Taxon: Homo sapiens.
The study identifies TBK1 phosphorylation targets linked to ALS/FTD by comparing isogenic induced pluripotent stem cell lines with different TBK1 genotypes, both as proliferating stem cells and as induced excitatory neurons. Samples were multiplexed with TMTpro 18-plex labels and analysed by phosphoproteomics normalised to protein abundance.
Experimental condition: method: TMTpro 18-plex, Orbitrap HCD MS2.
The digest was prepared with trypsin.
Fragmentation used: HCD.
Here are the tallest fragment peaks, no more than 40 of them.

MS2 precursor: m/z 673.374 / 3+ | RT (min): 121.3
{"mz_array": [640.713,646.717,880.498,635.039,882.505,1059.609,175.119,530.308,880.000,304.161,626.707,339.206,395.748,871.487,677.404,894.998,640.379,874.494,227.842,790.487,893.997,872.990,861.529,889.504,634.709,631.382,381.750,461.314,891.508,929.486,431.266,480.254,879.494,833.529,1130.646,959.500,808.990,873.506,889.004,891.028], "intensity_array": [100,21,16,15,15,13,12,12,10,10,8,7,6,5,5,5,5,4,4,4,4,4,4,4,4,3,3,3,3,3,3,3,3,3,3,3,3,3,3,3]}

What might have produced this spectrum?
[TMTpro]-RFS[Phospho]LAPPK[TMTpro]EER - 99%

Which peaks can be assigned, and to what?
| m/z | ion |
|---|---|
| 175.119 | y1 |
| 304.161 | y2 |
| 339.206 | b3-H3PO4++ |
| 395.748 | b4-H3PO4++ |
| 431.266 | b5-H3PO4++ |
| 461.314 | b1 |
| 480.254 | b5++ |
| 530.308 | y6++ |
| 640.713 | p-H3PO4+++ |
| 677.404 | b3-H3PO4 |
| 790.487 | b4-H3PO4 |
| 808.990 | b9-H3PO4++ |
| 861.529 | b5-H3PO4 |
| 873.506 | b10-H3PO4++ |
| 959.500 | b5 |
| 1059.609 | y6 |
| 1130.646 | y7 |

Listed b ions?
b1 and b5.

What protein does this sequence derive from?
Protein Daple (CCDC88C, Q9P219), residues 1885 to 1895.

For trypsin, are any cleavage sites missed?
Missed sites: 2, after R1 and K8.

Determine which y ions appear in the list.
y1, y2, y6 and y7.